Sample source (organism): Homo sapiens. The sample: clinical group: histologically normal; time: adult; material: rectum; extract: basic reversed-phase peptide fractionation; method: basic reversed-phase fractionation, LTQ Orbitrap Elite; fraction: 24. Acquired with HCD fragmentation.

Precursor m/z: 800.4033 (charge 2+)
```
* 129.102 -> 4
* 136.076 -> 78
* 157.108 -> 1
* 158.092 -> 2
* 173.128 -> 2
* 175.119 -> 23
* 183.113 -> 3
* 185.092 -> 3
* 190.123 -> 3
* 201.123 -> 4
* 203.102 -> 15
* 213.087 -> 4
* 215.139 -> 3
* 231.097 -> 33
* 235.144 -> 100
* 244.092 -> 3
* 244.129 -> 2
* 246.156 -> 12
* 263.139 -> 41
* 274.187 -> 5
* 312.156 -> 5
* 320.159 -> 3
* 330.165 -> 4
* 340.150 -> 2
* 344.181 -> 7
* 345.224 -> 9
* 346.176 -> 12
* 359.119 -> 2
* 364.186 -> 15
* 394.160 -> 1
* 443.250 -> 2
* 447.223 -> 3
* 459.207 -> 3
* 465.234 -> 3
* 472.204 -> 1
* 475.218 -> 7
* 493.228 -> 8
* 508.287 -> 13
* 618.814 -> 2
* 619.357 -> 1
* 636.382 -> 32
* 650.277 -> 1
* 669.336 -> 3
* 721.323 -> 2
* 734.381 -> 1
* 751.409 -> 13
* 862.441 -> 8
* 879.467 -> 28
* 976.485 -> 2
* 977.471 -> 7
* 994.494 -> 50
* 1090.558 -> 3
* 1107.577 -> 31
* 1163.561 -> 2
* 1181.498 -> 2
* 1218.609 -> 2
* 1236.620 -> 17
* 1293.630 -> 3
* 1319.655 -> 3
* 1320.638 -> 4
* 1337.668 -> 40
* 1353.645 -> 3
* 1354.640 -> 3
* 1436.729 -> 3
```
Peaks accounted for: 175.119 -> y1 +R, 274.187 -> y2 +V, 345.224 -> y3 +A, 508.287 -> y4 +Y, 636.382 -> y5 +K, 751.409 -> y6 +D, 879.467 -> y7 +Q, 994.494 -> y8 +D, 1107.577 -> y9 +I, 1236.620 -> y10 +E, 618.814 -> y10++, 1337.668 -> y11 +T, 669.336 -> y11++, 1436.729 -> y12 +V, 263.139 -> b2 +YV, 364.186 -> b3 +T, 493.228 -> b4 +E, 157.108 -> y1-H2O, 158.092 -> y1-NH3, 619.357 -> y5-NH3, 734.381 -> y6-NH3, 862.441 -> y7-NH3, 976.485 -> y8-H2O, 977.471 -> y8-NH3, 1090.558 -> y9-NH3, 1218.609 -> y10-H2O, 1319.655 -> y11-H2O, 1320.638 -> y11-NH3, 346.176 -> b3-H2O, 475.218 -> b4-H2O, 235.144 -> a2, 465.234 -> a4, 173.128 -> internal VT-CO, 183.113 -> internal VT-H2O, 201.123 -> internal VT, 203.102 -> internal TE-CO, 213.087 -> internal TE-H2O, 231.097 -> internal TE, 244.092 -> internal DQ, 244.129 -> internal DK, 312.156 -> internal VTE-H2O, 330.165 -> internal VTE, 344.181 -> internal TEI, 359.119 -> internal DQD, 443.250 -> internal VTEI, 459.207 -> internal TEID, 472.204 -> internal IDQD, 136.076 -> Imm-Y
Likeliest peptide: YVTEIDQDKYAVR (very high, 99%)
Mods: none | Molecular formula: C71H110N18O24 | Calculated mass: 1598.7940 Da | Precursor mass error: -1.2 ppm | Bond coverage: 12 of 12 | Source protein: Filamin-A (FLNA, P21333) | Neutral mass: 1598.792 Da | Order taken from the database: none